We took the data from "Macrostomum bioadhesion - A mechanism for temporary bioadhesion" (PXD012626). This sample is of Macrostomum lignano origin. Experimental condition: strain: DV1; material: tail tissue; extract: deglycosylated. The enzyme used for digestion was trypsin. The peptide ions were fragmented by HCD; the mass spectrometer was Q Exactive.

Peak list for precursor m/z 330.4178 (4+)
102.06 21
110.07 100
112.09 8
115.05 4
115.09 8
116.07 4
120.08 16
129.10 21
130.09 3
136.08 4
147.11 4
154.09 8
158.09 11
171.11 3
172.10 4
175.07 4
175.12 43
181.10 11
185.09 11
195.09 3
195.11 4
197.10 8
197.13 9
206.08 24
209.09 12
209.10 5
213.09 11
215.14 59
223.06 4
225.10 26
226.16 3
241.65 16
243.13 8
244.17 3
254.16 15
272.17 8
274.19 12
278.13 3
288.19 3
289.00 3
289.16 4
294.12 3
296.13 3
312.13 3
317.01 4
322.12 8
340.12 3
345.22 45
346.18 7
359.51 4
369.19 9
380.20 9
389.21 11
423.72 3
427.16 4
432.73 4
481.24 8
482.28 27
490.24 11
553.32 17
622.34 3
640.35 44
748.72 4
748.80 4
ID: LEPDSHSAHAVR
Confidence in the match: firm, 99%
Precursor error: -0.4 ppm; Matched intensity: 72%; Bonds covered: 10 of 11; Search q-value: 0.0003; Residues the ladder does not order: L1-E2
Assignments: 175.12 y1, 274.19 y2, 345.22 y3, 482.28 y4, 241.65 y4++, 553.32 y5, 640.35 y6, 389.21 y7++, 432.73 y8++, 490.24 y9++, 359.51 y10+++, 243.13 b2, 158.09 y1-NH3, 622.34 y6-H2O, 380.20 y7-H2O++, 423.72 y8-H2O++, 481.24 y9-H2O++, 215.14 a2, 171.11 int AV, 185.09 int PD-CO, 197.10 int SH-CO, 209.10 int AH, 213.09 int PD, 225.10 int SH, 278.13 int HSA-H2O, 294.12 int SHS-H2O, 296.13 int HSA, 312.13 int SHS, 322.12 int DSH-H2O, 340.12 int DSH, 427.16 int DSHS, 102.06 imm E, 110.07 imm H, 112.09 imm R-NH3